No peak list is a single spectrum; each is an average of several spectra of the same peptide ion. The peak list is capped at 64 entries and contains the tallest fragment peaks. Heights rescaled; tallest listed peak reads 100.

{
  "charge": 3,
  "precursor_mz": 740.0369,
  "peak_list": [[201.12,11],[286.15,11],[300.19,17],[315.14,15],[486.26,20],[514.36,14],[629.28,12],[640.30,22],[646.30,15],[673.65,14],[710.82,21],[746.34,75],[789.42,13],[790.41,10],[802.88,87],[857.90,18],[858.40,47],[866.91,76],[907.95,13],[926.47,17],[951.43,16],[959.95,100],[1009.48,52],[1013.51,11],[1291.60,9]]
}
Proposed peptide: SIVWQIAEDYSHC(+57.02)DILLR (firm)
Elemental formula: C99H152N26O30S | Calculated mass: 2217.0888 Da | Intensity explained: 95% | Order taken from the database: S1-I2, D9-Y10, C13-D14, I15-R18
Ions assigned: 201.12 b2; 286.15 int VW; 300.19 b3; 315.14 int WQ; 486.26 b4; 514.36 y4; 640.30 y15 3+; 646.30 y10 2+; 710.82 y11 2+; 746.34 y12 2+; 789.42 y6; 790.41 y6 isotope; 802.88 y13 2+; 857.90 y14-H2O 2+; 858.40 y14-NH3 2+; 866.91 y14 2+; 926.47 y7; 951.43 y15-NH3 2+; 959.95 y15 2+; 1009.48 y16 2+; 1013.51 y8; 1291.60 y10

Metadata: The sample derives from Zea mays. Precursors were fragmented using CID.